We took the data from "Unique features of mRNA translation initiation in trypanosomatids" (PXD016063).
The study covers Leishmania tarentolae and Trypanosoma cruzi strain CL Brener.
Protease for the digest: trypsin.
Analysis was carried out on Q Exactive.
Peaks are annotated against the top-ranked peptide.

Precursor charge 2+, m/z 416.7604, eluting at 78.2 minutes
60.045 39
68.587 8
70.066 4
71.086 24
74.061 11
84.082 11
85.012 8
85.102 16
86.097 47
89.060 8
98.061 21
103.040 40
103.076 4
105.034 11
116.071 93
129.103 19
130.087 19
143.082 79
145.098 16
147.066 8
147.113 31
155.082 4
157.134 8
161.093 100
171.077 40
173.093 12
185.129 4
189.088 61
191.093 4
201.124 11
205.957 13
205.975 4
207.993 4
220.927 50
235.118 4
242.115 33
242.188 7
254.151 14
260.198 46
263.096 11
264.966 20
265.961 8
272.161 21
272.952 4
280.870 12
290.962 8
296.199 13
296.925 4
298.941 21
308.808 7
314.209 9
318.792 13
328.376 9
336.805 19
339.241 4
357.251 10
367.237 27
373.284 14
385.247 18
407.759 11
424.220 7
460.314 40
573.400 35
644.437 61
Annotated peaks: 60.045 a1 | 74.061 imm. T | 84.082 imm. K-NH3 | 86.097 imm. L/I | 129.103 y1-H2O | 130.087 y1-NH3 | 145.098 int TA-CO | 147.113 y1 | 155.082 int TA-H2O | 157.134 int AL-CO | 161.093 a2 | 171.077 b2-H2O | 173.093 int TA | 185.129 int AL | 189.088 b2 | 201.124 int LS | 242.115 b3-H2O | 242.188 y2-H2O | 254.151 int ALS-H2O | 260.198 y2 | 272.161 int ALS | 314.209 y6-NH3^2 | 373.284 y3 | 385.247 int ALSI | 407.759 precursor-H2O^2 | 460.314 y4 | 573.400 y5 | 644.437 y6
Leading candidate: STALSILK
Posterior probability: 0.99
Elemental formula: C37H69N9O12
Monoisotopic mass: 831.5066 Da
Mass error: -0.4 ppm
From protein: Ribonuclease L inhibitor, putative (Tc00.1047053508637.150, Q4DLI2)
Observed mass: 831.506 Da
Residues the ladder does not order: S1-T2